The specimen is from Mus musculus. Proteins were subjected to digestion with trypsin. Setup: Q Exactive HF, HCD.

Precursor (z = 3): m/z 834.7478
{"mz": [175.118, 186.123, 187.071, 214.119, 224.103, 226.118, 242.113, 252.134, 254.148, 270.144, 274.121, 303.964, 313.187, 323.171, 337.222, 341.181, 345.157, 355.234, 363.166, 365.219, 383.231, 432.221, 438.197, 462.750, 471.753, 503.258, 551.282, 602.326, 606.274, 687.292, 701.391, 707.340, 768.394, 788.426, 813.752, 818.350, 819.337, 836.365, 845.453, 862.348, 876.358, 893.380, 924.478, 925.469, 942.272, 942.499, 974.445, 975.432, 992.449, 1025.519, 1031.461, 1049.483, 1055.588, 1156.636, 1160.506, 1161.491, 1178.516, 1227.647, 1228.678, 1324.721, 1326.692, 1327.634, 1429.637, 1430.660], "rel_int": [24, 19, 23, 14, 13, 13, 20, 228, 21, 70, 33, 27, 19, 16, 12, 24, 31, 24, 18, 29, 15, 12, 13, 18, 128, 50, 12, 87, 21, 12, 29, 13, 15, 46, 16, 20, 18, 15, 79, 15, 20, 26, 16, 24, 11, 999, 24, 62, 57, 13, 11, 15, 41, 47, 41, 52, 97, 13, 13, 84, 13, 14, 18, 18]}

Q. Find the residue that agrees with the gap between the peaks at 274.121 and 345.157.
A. They sit 71.036 apart, and that matches alanine (A) (residue mass 71.037).

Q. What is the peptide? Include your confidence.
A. IC(cam)AFNTEGVGEPATIPGSVVAQER, probability 0.99

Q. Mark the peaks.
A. {"942.499": "y9", "252.134": "y4++", "471.753": "y9++", "1178.516": "b11", "602.326": "y5", "1324.721": "y13", "845.453": "y8", "270.144": "internal-PAT", "975.432": "b9-NH3", "992.449": "b9", "1161.491": "b11-NH3", "503.258": "y4", "1156.636": "y11", "788.426": "y7", "1160.506": "b11-H2O", "1055.588": "y10", "274.121": "b2", "345.157": "b3", "701.391": "y6", "893.380": "b8", "341.181": "internal-PGSV", "925.469": "y9-NH3", "974.445": "b9-H2O", "175.118": "y1", "187.071": "internal-EG", "606.274": "b5", "242.113": "internal-PGS", "876.358": "b8-NH3", "818.350": "b7-H2O", "1429.637": "b14-H2O", "462.750": "y9-H2O++", "363.166": "internal-FNT", "819.337": "b7-NH3", "924.478": "y9-H2O", "1049.483": "b10", "836.365": "b7", "383.231": "internal-PATI", "214.119": "internal-GVG", "224.103": "internal-PGS-H2O", "1227.647": "y12", "432.221": "y3", "1031.461": "b10-H2O"}

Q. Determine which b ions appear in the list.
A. b2, b3, b5, b7, b8, b9, b10 and b11.

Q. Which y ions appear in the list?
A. y1, y3, y4, y5, y6, y7, y8, y9, y10, y11, y12 and y13.